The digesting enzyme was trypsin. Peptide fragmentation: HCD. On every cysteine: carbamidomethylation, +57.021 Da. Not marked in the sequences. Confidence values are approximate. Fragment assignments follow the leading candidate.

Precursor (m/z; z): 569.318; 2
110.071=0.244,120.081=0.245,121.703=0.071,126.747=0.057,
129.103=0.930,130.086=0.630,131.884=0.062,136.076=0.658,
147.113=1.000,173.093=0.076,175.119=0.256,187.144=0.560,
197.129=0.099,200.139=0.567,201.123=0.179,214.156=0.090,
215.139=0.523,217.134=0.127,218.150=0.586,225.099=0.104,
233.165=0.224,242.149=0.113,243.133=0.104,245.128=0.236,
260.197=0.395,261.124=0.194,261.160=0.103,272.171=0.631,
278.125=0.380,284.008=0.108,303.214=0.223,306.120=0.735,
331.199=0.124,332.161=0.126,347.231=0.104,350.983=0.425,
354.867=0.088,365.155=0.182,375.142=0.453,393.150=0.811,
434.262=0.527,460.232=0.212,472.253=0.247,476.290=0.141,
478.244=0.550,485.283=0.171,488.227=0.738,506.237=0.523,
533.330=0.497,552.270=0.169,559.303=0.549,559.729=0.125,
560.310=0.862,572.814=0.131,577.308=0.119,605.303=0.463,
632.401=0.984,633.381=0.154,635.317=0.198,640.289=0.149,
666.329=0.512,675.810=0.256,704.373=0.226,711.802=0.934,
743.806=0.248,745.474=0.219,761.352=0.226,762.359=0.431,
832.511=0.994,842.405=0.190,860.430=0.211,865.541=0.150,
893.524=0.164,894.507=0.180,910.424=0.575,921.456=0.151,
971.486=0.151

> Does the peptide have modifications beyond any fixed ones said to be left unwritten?
Yes. To report: cyclisation to pyroglutamate on the N-terminus.

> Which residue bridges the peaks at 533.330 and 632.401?
A residue mass of 99.068, that of valine (V), matches the observed gap of 99.071.

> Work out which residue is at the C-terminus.
K = lysine.

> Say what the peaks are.
147.113 y1 | 832.511 y8 | 632.401 y6 | 129.103 y1-H2O | 560.310 precursor-H2O++ | 393.150 b4 | 488.227 b5-H2O | 306.120 b3 | 130.086 y1-NH3 | 478.244 a5 | 434.262 y4 | 506.237 b5 | 533.330 y5 | 605.303 b6 | 375.142 b4-H2O | 260.197 y2 | 278.125 a3 | 110.071 Imm-H | 704.373 b7 | 745.474 y7 | 860.430 b9-H2O | 365.155 a4 | 201.123 int(SI) | 485.283 y9++ | 476.290 y9-H2O++ | 577.308 a6 | 347.231 y3 | 225.099 int(HS)

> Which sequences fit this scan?
1. [Gln->pyro-Glu]-QGHSIVVSSLK (prob. 0.99)

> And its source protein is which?
TELO2-interacting protein 1 homolog (TTI1, O43156), residues 227 to 237.